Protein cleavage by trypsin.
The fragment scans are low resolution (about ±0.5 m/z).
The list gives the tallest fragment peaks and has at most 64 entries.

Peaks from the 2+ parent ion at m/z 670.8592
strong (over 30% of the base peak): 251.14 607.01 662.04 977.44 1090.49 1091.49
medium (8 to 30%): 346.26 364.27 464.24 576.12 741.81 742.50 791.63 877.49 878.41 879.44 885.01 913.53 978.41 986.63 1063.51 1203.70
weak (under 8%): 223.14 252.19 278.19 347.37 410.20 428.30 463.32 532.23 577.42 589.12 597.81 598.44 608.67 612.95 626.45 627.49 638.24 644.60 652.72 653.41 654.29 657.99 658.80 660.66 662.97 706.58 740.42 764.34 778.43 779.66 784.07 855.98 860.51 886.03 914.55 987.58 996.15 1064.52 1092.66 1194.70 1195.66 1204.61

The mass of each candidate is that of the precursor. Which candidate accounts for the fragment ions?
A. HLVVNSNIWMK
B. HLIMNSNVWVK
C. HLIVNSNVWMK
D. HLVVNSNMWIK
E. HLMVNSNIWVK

HLIVNSNVWMK (C).

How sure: confident
Assigned peaks:
a2	223.14
b2	251.14
y2	278.19
b3-H2O	346.26
b3	364.27
b4	463.32
y3	464.24
b5	577.42
prec-H2O²⁺	662.04
y6	764.34
b7	778.43
b8	877.49
y7	878.41
y7+i	879.44
y8	977.44
y8+i	978.41
b9	1063.51
b9+i	1064.52
y9	1090.49
y9+i	1091.49
b10	1194.70
b10+i	1195.66
y10	1203.70
y10+i	1204.61